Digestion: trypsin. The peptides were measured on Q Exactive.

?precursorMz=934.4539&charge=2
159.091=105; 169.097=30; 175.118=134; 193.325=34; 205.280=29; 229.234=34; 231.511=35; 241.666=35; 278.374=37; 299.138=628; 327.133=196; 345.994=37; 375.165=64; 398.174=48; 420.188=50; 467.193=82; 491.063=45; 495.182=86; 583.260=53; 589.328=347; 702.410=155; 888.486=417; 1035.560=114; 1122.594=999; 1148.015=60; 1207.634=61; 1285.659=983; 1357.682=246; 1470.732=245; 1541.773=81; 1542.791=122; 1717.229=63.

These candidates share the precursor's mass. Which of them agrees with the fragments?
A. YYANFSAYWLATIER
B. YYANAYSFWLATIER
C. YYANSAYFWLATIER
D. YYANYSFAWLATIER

Choose B, YYANAYSFWLATIER. Matched b and y ion counts: 9 for A, 11 for B, 9 for C and 8 for D.

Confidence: confident
Marked peaks:
159.091 → imm(W)
175.118 → y1
299.138 → a2
327.133 → b2
398.174 → b3
420.188 → internal-YANA
495.182 → b4-NH3
589.328 → y5
702.410 → y6
888.486 → y7
1035.560 → y8
1122.594 → y9
1285.659 → y10
1470.732 → y12
1541.773 → y13